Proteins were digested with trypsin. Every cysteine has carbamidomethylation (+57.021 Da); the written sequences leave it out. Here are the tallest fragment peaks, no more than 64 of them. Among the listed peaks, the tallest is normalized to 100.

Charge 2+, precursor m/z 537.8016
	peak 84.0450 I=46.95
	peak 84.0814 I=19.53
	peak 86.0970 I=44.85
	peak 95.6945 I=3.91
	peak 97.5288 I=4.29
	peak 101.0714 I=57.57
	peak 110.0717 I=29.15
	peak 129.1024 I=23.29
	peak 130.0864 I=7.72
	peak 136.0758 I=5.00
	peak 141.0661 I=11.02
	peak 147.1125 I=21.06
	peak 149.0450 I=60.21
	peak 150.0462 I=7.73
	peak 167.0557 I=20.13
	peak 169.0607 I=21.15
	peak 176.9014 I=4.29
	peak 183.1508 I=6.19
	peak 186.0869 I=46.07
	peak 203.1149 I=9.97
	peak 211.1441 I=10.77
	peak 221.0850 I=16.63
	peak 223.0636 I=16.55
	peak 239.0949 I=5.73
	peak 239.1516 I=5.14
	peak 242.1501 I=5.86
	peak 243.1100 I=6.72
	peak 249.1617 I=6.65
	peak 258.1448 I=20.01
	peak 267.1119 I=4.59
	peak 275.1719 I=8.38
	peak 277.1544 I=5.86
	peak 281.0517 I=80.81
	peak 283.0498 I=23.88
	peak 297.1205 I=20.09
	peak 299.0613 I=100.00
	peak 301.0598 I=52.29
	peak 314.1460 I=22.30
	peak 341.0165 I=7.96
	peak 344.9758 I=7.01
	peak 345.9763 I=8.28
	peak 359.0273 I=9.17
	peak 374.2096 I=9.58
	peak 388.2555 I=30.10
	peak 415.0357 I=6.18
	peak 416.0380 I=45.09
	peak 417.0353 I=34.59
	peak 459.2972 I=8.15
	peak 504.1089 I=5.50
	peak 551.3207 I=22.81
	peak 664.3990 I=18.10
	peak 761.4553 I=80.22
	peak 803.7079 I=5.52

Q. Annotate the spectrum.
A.
- 84.05: Imm-Q-NH3
- 84.08: Imm-K-NH3
- 86.10: Imm-L/I
- 101.07: Imm-Q
- 129.10: y1-H2O
- 130.09: y1-NH3
- 136.08: Imm-Y
- 147.11: y1
- 169.06: b2-NH3
- 186.09: b2
- 258.14: y2-NH3
- 275.17: y2
- 297.12: b3-NH3
- 314.15: b3
- 374.21: internal-PLY
- 388.26: y3
- 551.32: y4
- 664.40: y5
- 761.46: y6

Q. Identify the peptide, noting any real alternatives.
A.
1) ANQPLYIQK - almost certain

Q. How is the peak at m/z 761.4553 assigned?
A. Peak m/z 761.4553 -> y6: the last 6 residues (PLYIQK), charge 1+.

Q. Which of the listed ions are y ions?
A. y1, y2, y3, y4, y5 and y6.

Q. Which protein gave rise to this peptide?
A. NAD kinase (nadK, O25944, Helicobacter pylori), residues 243 to 251.